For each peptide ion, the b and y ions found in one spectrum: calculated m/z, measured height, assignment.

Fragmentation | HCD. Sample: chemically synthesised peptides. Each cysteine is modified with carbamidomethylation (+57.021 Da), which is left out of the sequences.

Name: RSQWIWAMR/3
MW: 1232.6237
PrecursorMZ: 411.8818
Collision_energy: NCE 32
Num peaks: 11
175.12 377 y1
244.14 51 b2
279.64 29 b4^2
306.16 64 y2
372.20 429 b3
377.20 342 y3
429.22 46 b6^2
558.28 620 b4
563.28 999 y4
671.36 97 b5
676.36 76 y5

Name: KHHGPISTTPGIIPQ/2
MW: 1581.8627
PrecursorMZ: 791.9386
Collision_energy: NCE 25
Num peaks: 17
147.08 47 y1
244.13 999 y2
266.16 19 b2
357.21 85 y3
403.22 11 b3
460.24 7 b4
557.29 32 b11^2
557.29 32 b5
613.84 194 b12^2
624.37 44 y6
670.38 378 b13^2
670.38 378 b6
718.90 45 b14^2
959.51 41 b9
1113.58 14 b11
1226.66 87 b12
1339.75 334 b13

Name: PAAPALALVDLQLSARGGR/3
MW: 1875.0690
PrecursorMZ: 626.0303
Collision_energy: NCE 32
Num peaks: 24
169.10 511 b2
175.12 21 y1
240.13 358 b3
289.16 16 y3
337.19 17 b4
408.22 25 b5
479.28 137 y9^2
516.30 5 y5
521.31 23 b6
536.80 42 y10^2
586.33 106 y11^2
592.35 12 b7
603.33 7 y6
642.87 153 y12^2
678.39 283 y13^2
716.42 8 y7
734.93 208 y14^2
770.45 186 y15^2
818.98 999 y16^2
854.50 314 y17^2
890.02 224 y18^2
919.52 6 b10
957.56 36 y9
1072.59 10 y10

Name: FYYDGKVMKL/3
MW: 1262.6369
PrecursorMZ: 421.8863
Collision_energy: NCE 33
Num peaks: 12
132.10 999 y1
260.20 336 y2
311.14 102 b2
338.21 87 y6^2
391.24 178 y3
395.73 72 y7^2
477.26 169 y8^2
490.31 168 y4
618.40 31 y5
675.42 254 y6
790.45 447 y7
953.51 112 y8